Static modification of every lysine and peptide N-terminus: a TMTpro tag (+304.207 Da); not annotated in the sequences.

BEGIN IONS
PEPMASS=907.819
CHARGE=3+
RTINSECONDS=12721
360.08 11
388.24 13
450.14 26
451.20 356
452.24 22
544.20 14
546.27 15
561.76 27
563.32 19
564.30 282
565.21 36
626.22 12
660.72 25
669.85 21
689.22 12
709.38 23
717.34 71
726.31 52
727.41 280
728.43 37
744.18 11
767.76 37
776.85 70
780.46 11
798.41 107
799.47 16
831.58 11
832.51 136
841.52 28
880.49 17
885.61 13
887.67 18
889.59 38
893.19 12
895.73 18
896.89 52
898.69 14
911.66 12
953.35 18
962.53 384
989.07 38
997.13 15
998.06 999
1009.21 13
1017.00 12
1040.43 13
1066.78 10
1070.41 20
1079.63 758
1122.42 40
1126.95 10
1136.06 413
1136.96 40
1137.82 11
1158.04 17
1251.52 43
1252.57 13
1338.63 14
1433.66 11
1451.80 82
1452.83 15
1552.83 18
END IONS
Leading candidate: ADLEM[+15.9949]Q[+0.9840]IESLTEELAYLK
Confidence in the match: 95%
Modified residues: oxidation on M5 and deamidation on Q6
Explained intensity: 90%
Backbone bonds with an ion: 10 of 17
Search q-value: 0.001
Source protein: Keratin, type I cytoskeletal 10 (KRT10, P13645)
Protein positions: 267-284
Species: Homo sapiens
Order not fixed by the main ion series: A1-I7, E13-L14
Peak identities:
- y_1+, 451.20
- y_2+, 564.30
- y_3+, 727.41
- y_4+, 798.41
- b_7+, 1122.42
- b_7++, 561.76
- b_8+, 1251.52
- b_9++, 669.85
- b_10+, 1451.80
- b_10++, 726.31
- b_11++, 776.85
- b_12++, 841.52
- b_14++, 962.53
- b_15++, 998.06
- b_16++, 1079.63
- b_17++, 1136.06
- y_3-H2O+, 709.38
- b_9-H2O++, 660.72
- b_10-H2O++, 717.34
- b_11-H2O++, 767.76
- b_12-H2O++, 832.51
- b_13-H2O++, 896.89
- b_15-H2O++, 989.07
- y_1+ isotope, 452.24
- y_2+ isotope, 565.21
- y_3+ isotope, 728.43
- y_4+ isotope, 799.47
- b_8+ isotope, 1252.57
- b_10+ isotope, 1452.83

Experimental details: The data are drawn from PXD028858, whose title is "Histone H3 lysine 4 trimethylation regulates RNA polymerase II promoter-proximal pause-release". Sampled organism(s): Mus musculus. Cell lysates immunoprecipitated with anti-RNAPII (8WG16) or IgG, on-bead trypsin/LysC digestion, TMTpro labelling, pooled, high-pH reversed-phase fractionation into 4 fractions plus unfractionated; nanoAcquity LC on Orbitrap Fusion Lumos. The proteins underwent trypsin digestion. Fragmentation: CID; instrument: Orbitrap Fusion Lumos. Fragment masses are of low resolution, good to about 0.5 m/z.